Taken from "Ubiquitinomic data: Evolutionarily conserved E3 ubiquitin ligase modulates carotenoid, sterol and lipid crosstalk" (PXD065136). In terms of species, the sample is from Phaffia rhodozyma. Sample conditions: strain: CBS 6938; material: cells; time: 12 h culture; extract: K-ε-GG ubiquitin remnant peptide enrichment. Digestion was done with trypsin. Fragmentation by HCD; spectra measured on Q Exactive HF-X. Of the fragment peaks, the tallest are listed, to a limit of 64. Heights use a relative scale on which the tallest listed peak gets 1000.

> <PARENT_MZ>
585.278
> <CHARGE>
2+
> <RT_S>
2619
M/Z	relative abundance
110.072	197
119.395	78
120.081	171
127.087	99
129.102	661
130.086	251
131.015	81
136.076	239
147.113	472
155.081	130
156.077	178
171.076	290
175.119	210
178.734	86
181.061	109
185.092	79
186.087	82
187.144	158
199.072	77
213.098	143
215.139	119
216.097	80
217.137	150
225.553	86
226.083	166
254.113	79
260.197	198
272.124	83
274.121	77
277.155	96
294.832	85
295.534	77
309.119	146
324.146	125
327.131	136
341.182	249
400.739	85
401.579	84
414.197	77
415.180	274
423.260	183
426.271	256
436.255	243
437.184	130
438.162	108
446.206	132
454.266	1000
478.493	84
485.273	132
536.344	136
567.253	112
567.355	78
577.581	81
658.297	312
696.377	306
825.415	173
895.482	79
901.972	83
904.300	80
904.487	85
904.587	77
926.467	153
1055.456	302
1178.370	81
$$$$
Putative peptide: ENTEC(+57.02)LYIK
Assignment confidence: almost certain
Formula: C50H80N12O18S
Share of listed intensity explained: 31%
Bond coverage: 7 of 8
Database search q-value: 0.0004
Source protein: Mitochondrial nad-homo-isocitrate dehydrogenase (A0A0F7SF13)
Protein positions: 127-135
Organism: Phaffia rhodozyma
Residues the ladder does not order: E1-N2
Peak annotations:
129.10,y1-H2O
130.09,y1-NH3
136.08,imm(Y)
147.11,y1
216.10,a2
226.08,b2-H2O
260.20,y2
327.13,b3-H2O
423.26,y3
437.18,internal C(+57.02)LY
536.34,y4
696.38,y5
825.42,y6
926.47,y7